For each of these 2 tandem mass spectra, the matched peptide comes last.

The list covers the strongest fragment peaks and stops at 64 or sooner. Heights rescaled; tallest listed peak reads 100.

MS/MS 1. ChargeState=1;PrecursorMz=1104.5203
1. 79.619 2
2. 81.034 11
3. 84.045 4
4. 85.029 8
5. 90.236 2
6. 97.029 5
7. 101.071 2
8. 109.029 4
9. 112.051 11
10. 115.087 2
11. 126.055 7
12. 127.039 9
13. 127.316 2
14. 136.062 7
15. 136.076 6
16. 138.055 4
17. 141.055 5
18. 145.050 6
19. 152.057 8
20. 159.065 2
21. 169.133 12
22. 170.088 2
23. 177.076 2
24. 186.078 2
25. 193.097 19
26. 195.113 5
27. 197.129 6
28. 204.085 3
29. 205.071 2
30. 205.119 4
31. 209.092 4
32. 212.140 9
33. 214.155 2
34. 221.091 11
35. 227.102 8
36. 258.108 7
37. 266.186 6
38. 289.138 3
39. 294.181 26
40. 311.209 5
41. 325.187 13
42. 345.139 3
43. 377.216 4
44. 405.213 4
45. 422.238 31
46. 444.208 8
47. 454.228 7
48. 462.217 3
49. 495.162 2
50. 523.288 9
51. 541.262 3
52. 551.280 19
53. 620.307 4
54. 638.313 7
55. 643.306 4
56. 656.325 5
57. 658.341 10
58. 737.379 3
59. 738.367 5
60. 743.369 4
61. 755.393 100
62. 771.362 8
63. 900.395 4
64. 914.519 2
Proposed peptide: GYEPPVQESV [95%]
Backbone bonds with an ion: 6 of 9
Peaks accounted for: [(205.12, "y2"), (462.22, "y4"), (658.34, "y6"), (755.39, "y7"), (221.09, "b2"), (643.31, "b6"), (771.36, "b7"), (900.40, "b8"), (444.21, "y4-H2O"), (737.38, "y7-H2O"), (738.37, "y7-NH3"), (193.10, "a2"), (743.37, "a7"), (294.18, "PPV internal"), (325.19, "PVQ internal"), (345.14, "QES internal"), (422.24, "PPVQ internal"), (454.23, "PVQE internal"), (541.26, "PVQES internal"), (551.28, "PPVQE internal"), (638.31, "PPVQES internal"), (84.05, "Imm-E-H2O"), (101.07, "Imm-Q"), (136.08, "Imm-Y")]

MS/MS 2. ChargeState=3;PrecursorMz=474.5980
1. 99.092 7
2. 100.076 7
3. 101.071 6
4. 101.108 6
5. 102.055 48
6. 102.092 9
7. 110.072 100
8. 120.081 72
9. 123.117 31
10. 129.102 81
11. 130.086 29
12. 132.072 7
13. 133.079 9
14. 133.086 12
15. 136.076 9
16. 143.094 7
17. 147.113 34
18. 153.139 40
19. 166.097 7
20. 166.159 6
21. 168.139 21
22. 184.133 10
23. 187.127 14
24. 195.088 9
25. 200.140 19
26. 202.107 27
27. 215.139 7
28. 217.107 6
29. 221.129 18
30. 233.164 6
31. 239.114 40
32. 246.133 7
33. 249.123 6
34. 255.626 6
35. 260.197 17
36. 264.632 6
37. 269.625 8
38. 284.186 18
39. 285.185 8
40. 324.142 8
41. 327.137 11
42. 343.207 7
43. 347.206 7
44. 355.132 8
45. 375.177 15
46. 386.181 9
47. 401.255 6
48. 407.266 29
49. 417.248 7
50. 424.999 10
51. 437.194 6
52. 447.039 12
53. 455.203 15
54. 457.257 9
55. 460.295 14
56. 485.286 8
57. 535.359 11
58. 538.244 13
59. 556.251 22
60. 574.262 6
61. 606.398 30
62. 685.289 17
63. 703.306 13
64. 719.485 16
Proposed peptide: HTFSTEIAKFLK [99%]
Backbone bonds with an ion: 9 of 11
Peaks accounted for: [(147.11, "y1"), (260.20, "y2"), (407.27, "y3"), (535.36, "y4"), (606.40, "y5"), (719.49, "y6"), (239.11, "b2"), (386.18, "b3"), (574.26, "b5"), (703.31, "b6"), (129.10, "y1-H2O"), (130.09, "y1-NH3"), (455.20, "b4-H2O"), (556.25, "b5-H2O"), (685.29, "b6-H2O"), (200.14, "AK internal"), (221.13, "TF-CO internal"), (249.12, "TF internal"), (347.21, "AKF internal"), (101.11, "Imm-K"), (102.06, "Imm-E"), (110.07, "Imm-H"), (120.08, "Imm-F")]

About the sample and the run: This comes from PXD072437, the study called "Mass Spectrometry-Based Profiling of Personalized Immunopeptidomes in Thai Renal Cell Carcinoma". Organism(s): Homo sapiens. A protease was not used on the sample before the peptides were measured. The peptides were measured on Q Exactive HF.